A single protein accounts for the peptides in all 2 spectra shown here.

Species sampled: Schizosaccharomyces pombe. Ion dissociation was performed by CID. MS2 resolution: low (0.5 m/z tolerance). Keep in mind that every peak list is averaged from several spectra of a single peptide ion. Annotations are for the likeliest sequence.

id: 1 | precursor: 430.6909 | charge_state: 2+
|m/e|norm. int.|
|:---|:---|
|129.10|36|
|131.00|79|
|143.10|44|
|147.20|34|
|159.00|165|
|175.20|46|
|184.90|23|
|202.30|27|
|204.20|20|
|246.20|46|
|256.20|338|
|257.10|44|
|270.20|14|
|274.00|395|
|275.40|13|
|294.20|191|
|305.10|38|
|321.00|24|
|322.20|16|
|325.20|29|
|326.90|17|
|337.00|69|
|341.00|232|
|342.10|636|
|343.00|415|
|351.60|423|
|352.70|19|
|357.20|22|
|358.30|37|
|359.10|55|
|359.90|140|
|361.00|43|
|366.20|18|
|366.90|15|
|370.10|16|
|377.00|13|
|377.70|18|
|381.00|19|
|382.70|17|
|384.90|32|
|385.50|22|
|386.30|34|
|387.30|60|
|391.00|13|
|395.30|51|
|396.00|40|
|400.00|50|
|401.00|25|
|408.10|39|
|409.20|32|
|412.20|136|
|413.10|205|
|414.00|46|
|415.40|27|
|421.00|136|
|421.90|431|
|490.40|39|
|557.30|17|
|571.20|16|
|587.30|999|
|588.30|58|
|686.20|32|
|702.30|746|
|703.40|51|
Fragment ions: 131.00 a2, 159.00 b2, 175.20 y1, 246.20 a3, 256.20 b3-H2O, 274.00 b3, 294.20 y5²⁺, 351.60 y6²⁺, 421.90 parent-H2O²⁺, 587.30 y5, 588.30 y5+i, 686.20 b7, 702.30 y6, 703.40 y6+i
Assignment: SADPEADR
Chance of being right: 0.99

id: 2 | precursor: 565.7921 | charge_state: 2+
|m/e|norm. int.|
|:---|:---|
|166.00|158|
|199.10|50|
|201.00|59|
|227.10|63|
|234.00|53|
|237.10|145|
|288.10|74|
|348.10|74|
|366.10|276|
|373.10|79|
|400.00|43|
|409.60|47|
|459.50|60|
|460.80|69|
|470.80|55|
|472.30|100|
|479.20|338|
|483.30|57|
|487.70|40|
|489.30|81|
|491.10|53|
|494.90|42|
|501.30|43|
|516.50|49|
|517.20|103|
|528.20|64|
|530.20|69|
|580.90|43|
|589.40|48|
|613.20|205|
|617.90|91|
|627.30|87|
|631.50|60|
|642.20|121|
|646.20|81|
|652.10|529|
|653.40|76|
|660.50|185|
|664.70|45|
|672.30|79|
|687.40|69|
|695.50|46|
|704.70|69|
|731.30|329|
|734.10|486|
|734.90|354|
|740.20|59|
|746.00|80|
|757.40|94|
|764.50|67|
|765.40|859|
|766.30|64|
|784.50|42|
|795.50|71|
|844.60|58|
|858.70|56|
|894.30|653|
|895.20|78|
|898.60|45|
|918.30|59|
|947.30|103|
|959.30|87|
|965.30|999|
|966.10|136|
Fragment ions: 166.00 y1, 199.10 a2, 227.10 b2, 237.10 y2, 348.10 y3-H2O, 366.10 y3, 479.20 y4, 489.30 b4, 642.20 y5, 652.10 b5, 757.40 y6, 765.40 b6, 766.30 b6+i, 894.30 b7, 895.20 b7+i, 947.30 b8-H2O, 965.30 b8
Assignment: LLFDYLEAF
Chance of being right: 0.99

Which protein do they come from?
Histidine--tRNA ligase, mitochondrial (hts1, O43011).

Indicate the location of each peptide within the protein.
LLFDYLEAF (337-345), SADPEADR (389-396).

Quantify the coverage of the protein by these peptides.
Sequence coverage is 3% (17 of 563 residues).